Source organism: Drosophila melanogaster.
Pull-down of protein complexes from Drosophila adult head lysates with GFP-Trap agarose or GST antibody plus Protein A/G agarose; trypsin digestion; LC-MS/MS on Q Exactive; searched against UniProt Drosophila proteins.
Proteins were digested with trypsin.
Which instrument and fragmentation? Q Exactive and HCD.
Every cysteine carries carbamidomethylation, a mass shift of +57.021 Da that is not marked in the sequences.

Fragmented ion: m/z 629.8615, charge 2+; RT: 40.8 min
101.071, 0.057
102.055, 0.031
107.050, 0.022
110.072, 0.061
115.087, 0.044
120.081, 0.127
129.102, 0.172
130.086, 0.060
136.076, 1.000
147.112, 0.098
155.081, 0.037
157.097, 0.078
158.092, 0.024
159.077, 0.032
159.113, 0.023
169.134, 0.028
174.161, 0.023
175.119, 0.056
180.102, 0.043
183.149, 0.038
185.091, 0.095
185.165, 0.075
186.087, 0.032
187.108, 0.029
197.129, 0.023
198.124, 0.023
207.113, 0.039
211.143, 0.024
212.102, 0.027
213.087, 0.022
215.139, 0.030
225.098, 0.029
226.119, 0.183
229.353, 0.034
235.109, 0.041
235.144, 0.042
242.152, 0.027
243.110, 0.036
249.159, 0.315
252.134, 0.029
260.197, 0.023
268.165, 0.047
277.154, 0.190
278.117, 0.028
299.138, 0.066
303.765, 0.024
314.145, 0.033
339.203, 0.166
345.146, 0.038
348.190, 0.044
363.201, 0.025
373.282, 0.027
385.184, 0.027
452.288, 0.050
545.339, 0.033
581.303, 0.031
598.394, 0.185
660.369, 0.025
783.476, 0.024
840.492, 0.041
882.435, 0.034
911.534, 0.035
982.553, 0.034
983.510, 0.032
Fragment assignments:
ion	m/z
y1	147.112
y2	260.197
y3	373.282
y5	598.394
y7	783.476
y8	840.492
y9	911.534
y10	982.553
b2	277.154
b3	348.190
y1-H2O	129.102
y1-NH3	130.086
a2	249.159
int. GQ-CO	158.092
int. GQ	186.087
int. QP-CO	198.124
int. YA-CO	207.113
int. QP	226.119
int. YA	235.109
int. QI	242.152
int. GGQ	243.110
int. AGGQ	314.145
int. PQI	339.203
int. PQIL	452.288
immonium Q	101.071
immonium Y	136.076
Call: LYAAGGQPQILK
Estimated confidence: high, 99%
Modifications: none
Calculated monoisotopic mass: 1257.7081 Da
Precursor mass error: +0.3 ppm
Intensity explained: 66%
Bonds covered: 8 of 11
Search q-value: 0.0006
Protein: Fatty acid synthase (FASN2, M9PB21)
Species: Drosophila melanogaster
Neutral mass: 1257.708 Da
Order not shown by the fragments: L1-Y2, G6-Q7, P8-Q9